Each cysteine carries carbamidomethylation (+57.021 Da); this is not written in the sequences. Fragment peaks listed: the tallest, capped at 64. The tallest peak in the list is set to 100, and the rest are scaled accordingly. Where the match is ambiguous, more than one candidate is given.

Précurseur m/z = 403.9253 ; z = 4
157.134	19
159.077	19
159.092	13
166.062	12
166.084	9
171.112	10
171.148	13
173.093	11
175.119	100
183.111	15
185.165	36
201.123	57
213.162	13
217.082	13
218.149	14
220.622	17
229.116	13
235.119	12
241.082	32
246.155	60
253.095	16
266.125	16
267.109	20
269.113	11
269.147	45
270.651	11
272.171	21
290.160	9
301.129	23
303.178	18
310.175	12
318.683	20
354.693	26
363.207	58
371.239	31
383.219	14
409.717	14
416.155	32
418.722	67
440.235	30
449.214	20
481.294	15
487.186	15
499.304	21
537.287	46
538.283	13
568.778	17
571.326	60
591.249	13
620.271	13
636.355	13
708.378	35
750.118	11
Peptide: YHDAMDIDDPHQR [0.99]
Modified residues: none
Formula: C67H97N21O24S
Calculated mass: 1611.6736 Da
Precursor mass error: -0.9 ppm
Bonds covered: 6 of 12
Protein match: Citrate synthase (gltA, Q1LKG8)
Species: Cupriavidus metallidurans
Ion assignments:
175.119  y1
537.287  y4
269.147  y4++
416.155  b3
440.235  y3
301.129  b2
303.178  y2
220.622  y3++

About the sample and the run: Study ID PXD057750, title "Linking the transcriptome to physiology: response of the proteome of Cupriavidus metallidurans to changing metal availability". Taxon: Cupriavidus metallidurans CH34. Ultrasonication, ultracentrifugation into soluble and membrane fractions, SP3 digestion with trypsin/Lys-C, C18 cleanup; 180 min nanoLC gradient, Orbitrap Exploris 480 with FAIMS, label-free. Sample details: medium: Tris-buffered mineral salt medium with sodium gluconate. Peptides were generated by digestion with trypsin. How were the spectra acquired? On Orbitrap Exploris 480, using HCD.